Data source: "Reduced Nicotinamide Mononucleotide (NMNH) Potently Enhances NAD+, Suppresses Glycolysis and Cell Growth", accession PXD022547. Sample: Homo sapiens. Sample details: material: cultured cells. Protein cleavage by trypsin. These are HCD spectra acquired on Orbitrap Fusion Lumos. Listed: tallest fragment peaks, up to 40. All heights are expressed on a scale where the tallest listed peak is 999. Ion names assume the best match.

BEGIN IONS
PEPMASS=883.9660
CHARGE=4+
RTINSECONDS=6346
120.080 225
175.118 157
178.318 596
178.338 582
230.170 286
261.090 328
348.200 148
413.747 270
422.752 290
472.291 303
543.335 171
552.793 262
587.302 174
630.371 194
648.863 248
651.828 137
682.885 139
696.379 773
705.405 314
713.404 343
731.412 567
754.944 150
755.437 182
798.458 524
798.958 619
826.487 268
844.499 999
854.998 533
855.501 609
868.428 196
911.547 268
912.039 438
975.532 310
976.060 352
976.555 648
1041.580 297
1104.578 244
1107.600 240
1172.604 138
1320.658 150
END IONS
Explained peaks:
ion	m/z
y1 +R	175.118
y6	696.379
y8 +GD	868.428
y10 2+ +AK(+229.16)	648.863
y11 2+ +L	705.405
y12 2+ +V	754.944
y13 2+ +S	798.458
y14 2+ +L	854.998
y15 2+ +I	911.547
y16 2+ +E	976.060
y17 2+ +M	1041.580
b2 +(+229.16)-EI	472.291
b3 +A	543.335
b4 +S	630.371
b5 +T	731.412
b6 +L	844.499
b7 +M	975.532
b8 +E	1104.578
b10 +SE	1320.658
b5-H2O	713.404
b6-H2O	826.487
int ME	261.090
whole tag	230.170
y13 2+ 13C	798.958
y14 2+ 13C	855.501
y16 2+ 13C	976.555
Best hit: (+229.16)-EIASTLMESEMMEILSVLAK(+229.16)GDHSPVTR
Conf.: 99%
Molecular formula: C146[13C]8H260N36[15N]2O49S3 | Bonds covered: 19 of 27 | Source protein: Protein unc-45 homolog A (UNC45A, Q9H3U1) | Location: 895-922 | Protein's organism: Homo sapiens